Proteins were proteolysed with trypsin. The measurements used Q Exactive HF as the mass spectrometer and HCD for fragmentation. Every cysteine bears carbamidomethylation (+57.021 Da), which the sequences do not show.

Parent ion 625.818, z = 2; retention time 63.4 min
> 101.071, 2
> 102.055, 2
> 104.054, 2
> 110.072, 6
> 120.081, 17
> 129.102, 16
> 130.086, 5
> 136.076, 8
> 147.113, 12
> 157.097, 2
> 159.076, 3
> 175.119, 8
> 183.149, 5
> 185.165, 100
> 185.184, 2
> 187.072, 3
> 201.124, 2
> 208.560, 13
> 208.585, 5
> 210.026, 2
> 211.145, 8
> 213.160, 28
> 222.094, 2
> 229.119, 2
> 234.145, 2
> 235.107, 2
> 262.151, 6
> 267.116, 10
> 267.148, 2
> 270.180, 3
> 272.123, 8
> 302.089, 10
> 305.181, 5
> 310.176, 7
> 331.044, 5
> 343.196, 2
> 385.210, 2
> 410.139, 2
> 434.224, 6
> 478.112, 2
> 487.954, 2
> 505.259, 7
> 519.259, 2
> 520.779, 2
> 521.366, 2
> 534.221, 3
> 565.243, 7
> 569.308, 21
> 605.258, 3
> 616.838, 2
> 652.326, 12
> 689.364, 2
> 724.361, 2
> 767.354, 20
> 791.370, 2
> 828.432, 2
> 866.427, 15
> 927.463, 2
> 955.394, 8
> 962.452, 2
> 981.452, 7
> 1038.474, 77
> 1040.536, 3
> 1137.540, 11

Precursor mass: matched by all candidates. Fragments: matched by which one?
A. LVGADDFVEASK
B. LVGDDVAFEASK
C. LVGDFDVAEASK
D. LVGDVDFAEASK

Final answer: D, LVGDVDFAEASK. Matches among the b and y ions: 9 for A, 12 for B, 12 for C and 14 for D.

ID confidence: 0.99
Fragment matches: {"a2+": 185.165, "y10+": 1038.474, "b2+": 213.160, "y7+": 767.354, "imm. F": 120.081, "y1-H2O+": 129.102, "y8+": 866.427, "y1+": 147.113, "y6+": 652.326, "y11+": 1137.540, "internal-VGD": 272.123, "y5+": 505.259, "y9+": 981.452, "y4+": 434.224, "y1-NH3+": 130.086, "y3+": 305.181, "internal-AS": 159.076, "b3+": 270.180, "imm. E": 102.055, "b4+": 385.210, "y2+": 234.145, "internal-VG": 157.097}